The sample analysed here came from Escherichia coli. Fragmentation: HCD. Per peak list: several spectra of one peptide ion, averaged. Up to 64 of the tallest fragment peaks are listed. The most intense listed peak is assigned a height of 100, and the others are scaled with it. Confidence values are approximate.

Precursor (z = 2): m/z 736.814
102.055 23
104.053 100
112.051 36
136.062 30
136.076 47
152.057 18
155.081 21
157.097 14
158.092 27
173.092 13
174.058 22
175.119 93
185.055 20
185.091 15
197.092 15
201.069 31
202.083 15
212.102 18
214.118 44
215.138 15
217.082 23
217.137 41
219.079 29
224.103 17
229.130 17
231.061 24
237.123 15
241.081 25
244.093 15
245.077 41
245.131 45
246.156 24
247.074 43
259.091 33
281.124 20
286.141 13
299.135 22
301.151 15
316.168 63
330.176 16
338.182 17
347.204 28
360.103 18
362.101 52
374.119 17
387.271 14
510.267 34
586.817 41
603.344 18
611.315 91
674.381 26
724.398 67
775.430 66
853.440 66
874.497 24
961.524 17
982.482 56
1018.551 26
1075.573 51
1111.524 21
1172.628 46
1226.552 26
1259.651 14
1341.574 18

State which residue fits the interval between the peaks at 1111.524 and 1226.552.
A residue mass of 115.027, that of aspartate (D), matches the observed gap of 115.028.

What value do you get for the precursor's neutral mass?
Computed: 1471.613 Da. Method: (m/z − 1.00728) × 2.

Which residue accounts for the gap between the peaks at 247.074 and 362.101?
Gap: 115.027 | Match: aspartate (D) | Residue mass: 115.027

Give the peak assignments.
102.055 → imm E
104.053 → imm M
136.076 → imm Y
155.081 → int(TA-H2O)
158.092 → y1-NH3
173.092 → int(TA)
175.119 → y1
215.138 → int(IT)
217.082 → int(DE-CO)
219.079 → a2
229.130 → y2-NH3
231.061 → int(DD)
241.081 → int(EE-H2O)
245.077 → int(DE)
246.156 → y2
247.074 → b2
259.091 → int(EE)
330.176 → y3-NH3
347.204 → y3
360.103 → int(DDE)
362.101 → b3
374.119 → int(DEE)
510.267 → y4
611.315 → y5
724.398 → y6
853.440 → y7
982.482 → y8
1111.524 → y9
1226.552 → y10
1341.574 → y11

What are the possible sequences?
MDDEEEITYTAR, very strong

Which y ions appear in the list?
y1, y2, y3, y4, y5, y6, y7, y8, y9, y10 and y11.

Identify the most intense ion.
At m/z 104.053 the ion is imm M, which denotes the immonium ion of methionine.

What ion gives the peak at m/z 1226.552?
It is y10 at m/z 1226.552: the last 10 residues (DEEEITYTAR), charge 1+.